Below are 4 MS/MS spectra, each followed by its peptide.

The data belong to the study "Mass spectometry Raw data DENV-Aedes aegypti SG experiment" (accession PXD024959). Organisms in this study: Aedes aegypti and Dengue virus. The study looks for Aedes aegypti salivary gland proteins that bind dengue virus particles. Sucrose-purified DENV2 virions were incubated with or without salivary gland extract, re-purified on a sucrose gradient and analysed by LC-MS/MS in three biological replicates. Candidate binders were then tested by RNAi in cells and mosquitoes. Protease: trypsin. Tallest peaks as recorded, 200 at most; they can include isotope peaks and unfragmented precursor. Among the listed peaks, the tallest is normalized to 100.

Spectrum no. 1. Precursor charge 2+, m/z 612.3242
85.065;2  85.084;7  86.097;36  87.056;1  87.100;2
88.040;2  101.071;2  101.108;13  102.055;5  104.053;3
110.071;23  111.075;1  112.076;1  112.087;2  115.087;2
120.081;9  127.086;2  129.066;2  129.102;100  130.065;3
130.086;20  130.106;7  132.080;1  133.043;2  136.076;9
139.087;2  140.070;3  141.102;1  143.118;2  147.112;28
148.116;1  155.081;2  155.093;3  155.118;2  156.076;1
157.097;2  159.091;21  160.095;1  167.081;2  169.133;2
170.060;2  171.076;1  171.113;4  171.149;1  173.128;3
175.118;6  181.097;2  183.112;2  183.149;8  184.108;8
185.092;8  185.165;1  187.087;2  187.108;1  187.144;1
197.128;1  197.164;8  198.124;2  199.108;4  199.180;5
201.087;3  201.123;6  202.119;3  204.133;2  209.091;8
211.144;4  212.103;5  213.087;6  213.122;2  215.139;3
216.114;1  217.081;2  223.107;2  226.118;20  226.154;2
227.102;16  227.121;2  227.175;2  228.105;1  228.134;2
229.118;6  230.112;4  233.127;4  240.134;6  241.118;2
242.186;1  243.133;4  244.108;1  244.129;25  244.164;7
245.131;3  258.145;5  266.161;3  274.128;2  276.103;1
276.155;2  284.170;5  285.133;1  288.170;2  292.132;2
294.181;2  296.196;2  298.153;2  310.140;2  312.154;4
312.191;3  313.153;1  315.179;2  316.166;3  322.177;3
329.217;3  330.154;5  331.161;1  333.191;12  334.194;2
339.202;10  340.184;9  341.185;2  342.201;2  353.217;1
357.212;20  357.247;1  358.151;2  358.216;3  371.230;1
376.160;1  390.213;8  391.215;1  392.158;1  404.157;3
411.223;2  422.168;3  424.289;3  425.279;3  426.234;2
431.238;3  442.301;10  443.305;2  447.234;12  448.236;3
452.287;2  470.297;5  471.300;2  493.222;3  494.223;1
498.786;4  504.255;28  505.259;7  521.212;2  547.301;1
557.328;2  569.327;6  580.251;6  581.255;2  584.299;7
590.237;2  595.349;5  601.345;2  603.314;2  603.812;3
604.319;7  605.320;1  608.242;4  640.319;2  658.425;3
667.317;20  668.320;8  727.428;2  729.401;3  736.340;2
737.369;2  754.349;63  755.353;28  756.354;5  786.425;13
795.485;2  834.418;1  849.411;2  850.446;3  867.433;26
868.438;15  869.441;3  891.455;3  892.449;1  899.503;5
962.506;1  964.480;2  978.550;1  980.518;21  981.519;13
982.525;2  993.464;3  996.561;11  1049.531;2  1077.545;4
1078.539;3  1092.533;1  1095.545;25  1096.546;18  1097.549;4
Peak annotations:
m/z 86.097: L/I immonium
m/z 87.100: L/I immonium isotope
m/z 88.040: D immonium
m/z 101.108: a(1)
m/z 129.102: y(1)-H2O
m/z 130.086: y(1)-NH3
m/z 130.106: y(1)-H2O isotope
m/z 136.076: Y immonium
m/z 147.112: y(1)
m/z 148.116: y(1) isotope
m/z 159.091: W immonium
m/z 160.095: W immonium isotope
m/z 173.128: internal IS-CO
m/z 183.112: internal IS-H2O
m/z 199.180: internal LI-CO
m/z 201.123: internal IS
m/z 216.114: internal GW-CO
m/z 226.118: b(2)-H2O
m/z 227.102: b(2)-NH3
m/z 227.121: b(2)-H2O isotope
m/z 227.175: internal LI
m/z 228.105: b(2)-NH3 isotope
m/z 229.118: internal DL
m/z 244.108: internal GW
m/z 244.129: b(2)
m/z 245.131: b(2) isotope
m/z 315.179: y(2)-H2O
m/z 316.166: y(2)-NH3
m/z 329.217: a(3)
m/z 333.191: y(2)
m/z 334.194: y(2) isotope
m/z 339.202: b(3)-H2O
m/z 340.184: b(3)-NH3
m/z 341.185: b(3)-NH3 isotope
m/z 342.201: internal DLI
m/z 357.212: b(3)
m/z 358.151: internal GGGW
m/z 358.216: b(3) isotope
m/z 390.213: y(3)
m/z 391.215: y(3) isotope
m/z 442.301: a(4)
m/z 443.305: a(4) isotope
m/z 447.234: y(4)
m/z 448.236: y(4) isotope
m/z 452.287: b(4)-H2O
m/z 470.297: b(4)
m/z 471.300: b(4) isotope
m/z 504.255: y(5)
m/z 505.259: y(5) isotope
m/z 557.328: b(5)
m/z 603.314: parent-H2O²⁺
m/z 603.812: parent-NH3²⁺
m/z 667.317: y(6)
m/z 668.320: y(6) isotope
m/z 736.340: y(7)-H2O
m/z 754.349: y(7)
m/z 755.353: y(7) isotope
m/z 756.354: y(7) 2nd isotope
m/z 867.433: y(8)
m/z 868.438: y(8) isotope
m/z 869.441: y(8) 2nd isotope
m/z 891.455: b(9)
m/z 962.506: y(9)-H2O
m/z 980.518: y(9)
m/z 981.519: y(9) isotope
m/z 982.525: y(9) 2nd isotope
m/z 1095.545: y(10)
m/z 1096.546: y(10) isotope
m/z 1097.549: y(10) 2nd isotope
Peptide call: KDLISYGGGWK
Certainty: 99%
Monoisotopic mass: 1222.6346 Da; Share of listed intensity explained: 65%; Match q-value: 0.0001; Residues the ladder does not order: none

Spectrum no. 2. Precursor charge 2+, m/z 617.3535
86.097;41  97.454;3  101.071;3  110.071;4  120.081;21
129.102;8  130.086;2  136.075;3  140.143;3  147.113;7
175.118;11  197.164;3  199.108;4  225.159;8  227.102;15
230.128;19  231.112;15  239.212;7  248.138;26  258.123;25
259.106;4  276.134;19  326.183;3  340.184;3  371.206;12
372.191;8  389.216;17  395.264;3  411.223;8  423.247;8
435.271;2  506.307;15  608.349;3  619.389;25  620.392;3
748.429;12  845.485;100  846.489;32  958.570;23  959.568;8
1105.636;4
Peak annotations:
m/z 86.097: L/I immonium
m/z 101.071: a(1)
m/z 120.081: F immonium
m/z 175.118: y(1)
m/z 199.108: internal PE-CO
m/z 227.102: internal PE
m/z 248.138: a(2)
m/z 258.123: b(2)-H2O
m/z 259.106: b(2)-NH3
m/z 276.134: b(2)
m/z 340.184: internal LPE
m/z 371.206: b(3)-H2O
m/z 372.191: b(3)-NH3
m/z 389.216: b(3)
m/z 411.223: internal PEIA
m/z 423.247: y(7)²⁺
m/z 435.271: y(3)
m/z 506.307: y(4)
m/z 608.349: parent-H2O²⁺
m/z 619.389: y(5)
m/z 620.392: y(5) isotope
m/z 748.429: y(6)
m/z 845.485: y(7)
m/z 846.489: y(7) isotope
m/z 958.570: y(8)
m/z 959.568: y(8) isotope
m/z 1105.636: y(9)
Peptide call: QFLPEIAIFR
Certainty: 99%
Monoisotopic mass: 1232.6917 Da; Share of listed intensity explained: 84%; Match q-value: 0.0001; Residues the ladder does not order: I8-F9

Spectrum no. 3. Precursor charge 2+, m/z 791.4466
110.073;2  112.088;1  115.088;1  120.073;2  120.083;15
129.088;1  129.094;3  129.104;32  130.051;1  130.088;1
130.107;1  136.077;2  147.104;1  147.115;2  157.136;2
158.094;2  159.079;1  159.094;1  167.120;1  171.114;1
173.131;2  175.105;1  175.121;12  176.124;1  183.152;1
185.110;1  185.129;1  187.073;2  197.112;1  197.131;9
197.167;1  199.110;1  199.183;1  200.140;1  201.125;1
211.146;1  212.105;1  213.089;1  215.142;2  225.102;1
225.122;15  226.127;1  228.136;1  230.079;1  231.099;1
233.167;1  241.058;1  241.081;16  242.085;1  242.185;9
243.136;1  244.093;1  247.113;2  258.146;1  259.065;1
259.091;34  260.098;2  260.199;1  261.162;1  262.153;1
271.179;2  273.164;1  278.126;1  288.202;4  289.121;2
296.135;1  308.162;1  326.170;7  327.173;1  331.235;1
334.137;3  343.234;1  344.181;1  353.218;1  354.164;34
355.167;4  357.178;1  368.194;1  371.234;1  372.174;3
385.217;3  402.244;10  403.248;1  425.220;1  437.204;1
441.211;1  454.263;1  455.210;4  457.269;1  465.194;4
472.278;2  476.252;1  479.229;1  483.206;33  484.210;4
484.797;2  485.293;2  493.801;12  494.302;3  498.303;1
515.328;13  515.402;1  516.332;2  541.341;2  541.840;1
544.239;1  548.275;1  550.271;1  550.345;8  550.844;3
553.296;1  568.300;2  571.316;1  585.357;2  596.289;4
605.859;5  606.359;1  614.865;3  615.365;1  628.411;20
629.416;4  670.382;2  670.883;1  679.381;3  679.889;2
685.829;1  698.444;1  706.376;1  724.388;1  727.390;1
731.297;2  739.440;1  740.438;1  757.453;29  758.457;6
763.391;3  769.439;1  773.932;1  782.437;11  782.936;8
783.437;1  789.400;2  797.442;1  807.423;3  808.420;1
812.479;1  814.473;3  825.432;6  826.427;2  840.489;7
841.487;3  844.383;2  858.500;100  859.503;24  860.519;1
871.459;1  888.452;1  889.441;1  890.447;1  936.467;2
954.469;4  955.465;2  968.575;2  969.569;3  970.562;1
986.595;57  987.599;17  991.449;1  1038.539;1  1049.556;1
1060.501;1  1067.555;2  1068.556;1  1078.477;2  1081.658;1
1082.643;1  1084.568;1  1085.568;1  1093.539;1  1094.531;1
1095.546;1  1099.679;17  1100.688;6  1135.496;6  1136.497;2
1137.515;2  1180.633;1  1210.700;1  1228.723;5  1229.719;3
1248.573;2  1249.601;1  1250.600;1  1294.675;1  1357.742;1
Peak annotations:
m/z 225.122: b(2)
m/z 226.127: b(2) isotope
m/z 231.099: internal TE
m/z 241.081: internal EE-H2O
m/z 242.085: internal EE-H2O isotope
m/z 242.185: internal LK
m/z 259.091: internal EE
m/z 288.202: y(2)
m/z 326.170: a(3)
m/z 327.173: a(3) isotope
m/z 343.234: internal LKT
m/z 344.181: internal TEL
m/z 354.164: b(3)
m/z 355.167: b(3) isotope
m/z 372.174: internal LEE
m/z 385.217: y(3)-NH3
m/z 402.244: y(3)
m/z 403.248: y(3) isotope
m/z 455.210: a(4)
m/z 465.194: b(4)-H2O
m/z 472.278: internal ELKT
m/z 483.206: b(4)
m/z 484.210: b(4) isotope
m/z 484.797: y(8)-H2O²⁺
m/z 493.801: y(8)²⁺
m/z 494.302: y(8)²⁺ isotope
m/z 498.303: y(4)-NH3
m/z 515.328: y(4)
m/z 516.332: y(4) isotope
m/z 541.341: y(9)-H2O²⁺
m/z 541.840: y(9)-H2O²⁺ isotope
m/z 550.345: y(9)²⁺
m/z 550.844: y(9)²⁺ isotope
m/z 596.289: b(5)
m/z 605.859: y(10)-H2O²⁺
m/z 606.359: y(10)-H2O²⁺ isotope
m/z 614.865: y(10)²⁺
m/z 615.365: y(10)²⁺ isotope
m/z 628.411: y(5)
m/z 629.416: y(5) isotope
m/z 670.382: y(11)-H2O²⁺
m/z 670.883: y(11)-H2O²⁺ isotope
m/z 679.381: y(11)²⁺
m/z 679.889: y(11)²⁺ isotope
m/z 706.376: b(6)-H2O
m/z 724.388: b(6)
m/z 739.440: y(6)-H2O
m/z 740.438: y(6)-H2O isotope
m/z 757.453: y(6)
m/z 758.457: y(6) isotope
m/z 782.437: parent-H2O²⁺
m/z 782.936: parent-H2O²⁺ isotope
m/z 783.437: parent-H2O²⁺ 2nd isotope
m/z 807.423: b(7)-H2O
m/z 808.420: b(7)-H2O isotope
m/z 825.432: b(7)
m/z 840.489: y(7)-H2O
m/z 841.487: y(7)-H2O isotope
m/z 858.500: y(7)
m/z 859.503: y(7) isotope
m/z 936.467: b(8)-H2O
m/z 954.469: b(8)
m/z 955.465: b(8) isotope
m/z 968.575: y(8)-H2O
m/z 969.569: y(8)-NH3
m/z 986.595: y(8)
m/z 987.599: y(8) isotope
m/z 1049.556: b(9)-H2O
m/z 1067.555: b(9)
m/z 1068.556: b(9) isotope
m/z 1081.658: y(9)-H2O
m/z 1082.643: y(9)-NH3
m/z 1099.679: y(9)
m/z 1100.688: y(9) isotope
m/z 1180.633: b(10)
m/z 1210.700: y(10)-H2O
m/z 1228.723: y(10)
m/z 1229.719: y(10) isotope
m/z 1294.675: b(11)
Peptide call: [Gln->pyro-Glu]-QLEELKTELLNLR
Certainty: 99%
Monoisotopic mass: 1580.8774 Da; Share of listed intensity explained: 76%; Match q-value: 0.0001; Residues the ladder does not order: Q1-L2, L12-R13

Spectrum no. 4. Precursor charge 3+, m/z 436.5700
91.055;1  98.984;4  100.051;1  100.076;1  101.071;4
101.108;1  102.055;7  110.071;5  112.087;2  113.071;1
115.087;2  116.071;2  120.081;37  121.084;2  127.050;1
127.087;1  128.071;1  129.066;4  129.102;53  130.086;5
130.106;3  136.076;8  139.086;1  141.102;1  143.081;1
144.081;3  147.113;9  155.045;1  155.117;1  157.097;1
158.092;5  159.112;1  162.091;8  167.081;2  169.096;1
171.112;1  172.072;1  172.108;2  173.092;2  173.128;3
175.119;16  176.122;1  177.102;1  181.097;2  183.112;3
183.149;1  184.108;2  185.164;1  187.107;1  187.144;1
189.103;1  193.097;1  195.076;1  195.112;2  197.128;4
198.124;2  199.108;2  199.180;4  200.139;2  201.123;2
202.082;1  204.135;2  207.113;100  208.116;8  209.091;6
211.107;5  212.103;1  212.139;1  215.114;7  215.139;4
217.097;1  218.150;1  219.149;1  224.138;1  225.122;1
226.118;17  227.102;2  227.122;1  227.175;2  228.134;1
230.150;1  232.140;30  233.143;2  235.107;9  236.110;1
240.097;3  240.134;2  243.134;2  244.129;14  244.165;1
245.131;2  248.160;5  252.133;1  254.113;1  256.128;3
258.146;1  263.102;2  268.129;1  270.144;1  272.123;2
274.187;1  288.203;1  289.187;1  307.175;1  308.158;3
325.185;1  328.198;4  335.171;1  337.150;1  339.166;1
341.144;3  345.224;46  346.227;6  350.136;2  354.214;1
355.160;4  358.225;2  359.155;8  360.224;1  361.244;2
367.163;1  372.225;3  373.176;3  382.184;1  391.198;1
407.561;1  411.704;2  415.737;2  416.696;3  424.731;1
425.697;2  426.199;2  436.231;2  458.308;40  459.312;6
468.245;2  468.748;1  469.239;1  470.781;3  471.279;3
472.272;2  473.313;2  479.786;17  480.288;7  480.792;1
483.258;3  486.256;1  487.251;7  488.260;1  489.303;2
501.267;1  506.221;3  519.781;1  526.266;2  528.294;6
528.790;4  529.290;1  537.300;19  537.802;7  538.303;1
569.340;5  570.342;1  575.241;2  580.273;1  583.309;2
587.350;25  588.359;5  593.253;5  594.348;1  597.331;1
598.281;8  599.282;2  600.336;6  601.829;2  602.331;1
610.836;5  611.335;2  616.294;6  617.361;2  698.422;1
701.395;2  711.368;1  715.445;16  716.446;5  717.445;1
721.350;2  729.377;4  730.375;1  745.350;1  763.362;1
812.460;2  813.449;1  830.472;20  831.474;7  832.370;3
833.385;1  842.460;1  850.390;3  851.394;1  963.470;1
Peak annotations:
m/z 101.108: K immonium
m/z 102.055: E immonium
m/z 112.087: R-NH3 immonium
m/z 120.081: F immonium
m/z 121.084: F immonium isotope
m/z 158.092: y(1)-NH3
m/z 171.112: internal IG
m/z 175.119: y(1)
m/z 176.122: y(1) isotope
m/z 199.180: internal II-CO
m/z 207.113: a(2)
m/z 208.116: a(2) isotope
m/z 215.114: y(2)-NH3
m/z 215.139: internal EI-CO
m/z 217.097: b(2)-H2O
m/z 225.122: internal EI-H2O
m/z 227.175: internal II
m/z 230.150: internal KE-CO
m/z 232.140: y(2)
m/z 233.143: y(2) isotope
m/z 235.107: b(2)
m/z 236.110: b(2) isotope
m/z 240.134: internal KE-H2O
m/z 243.134: internal EI
m/z 244.129: internal DK
m/z 245.131: internal DK isotope
m/z 258.146: internal KE
m/z 263.102: internal FD
m/z 328.198: y(3)-NH3
m/z 345.224: y(3)
m/z 346.227: y(3) isotope
m/z 350.136: b(3)
m/z 358.225: y(6)²⁺
m/z 359.155: internal DKD
m/z 372.225: internal KDK
m/z 391.198: internal FDK
m/z 407.561: y(10)³⁺
m/z 415.737: y(7)²⁺
m/z 416.696: b(7)-H2O²⁺
m/z 425.697: b(7)²⁺
m/z 426.199: b(7)²⁺ isotope
m/z 458.308: y(4)
m/z 459.312: y(4) isotope
m/z 470.781: y(8)-H2O²⁺
m/z 479.786: y(8)²⁺
m/z 480.288: y(8)²⁺ isotope
m/z 480.792: y(8)²⁺ 2nd isotope
m/z 486.256: internal DKEI
m/z 487.251: internal DKDK
m/z 501.267: internal KDKE
m/z 506.221: internal FDKD
m/z 528.294: y(9)-H2O²⁺
m/z 537.300: y(9)²⁺
m/z 537.802: y(9)²⁺ isotope
m/z 538.303: y(9)²⁺ 2nd isotope
m/z 569.340: y(5)-H2O
m/z 570.342: y(5)-H2O isotope
m/z 575.241: b(5)-H2O
m/z 587.350: y(5)
m/z 588.359: y(5) isotope
m/z 593.253: b(5)
m/z 601.829: y(10)-H2O²⁺
m/z 602.331: y(10)-H2O²⁺ isotope
m/z 610.836: y(10)²⁺
m/z 611.335: y(10)²⁺ isotope
m/z 698.422: y(6)-NH3
m/z 715.445: y(6)
m/z 716.446: y(6) isotope
m/z 717.445: y(6) 2nd isotope
m/z 721.350: b(6)
m/z 812.460: y(7)-H2O
m/z 813.449: y(7)-NH3
m/z 830.472: y(7)
m/z 831.474: y(7) isotope
m/z 850.390: b(7)
m/z 851.394: b(7) isotope
m/z 963.470: b(8)
Peptide call: SFDKDKEIIGR
Certainty: 99%
Monoisotopic mass: 1306.6881 Da; Share of listed intensity explained: 65%; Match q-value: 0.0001; Residues the ladder does not order: none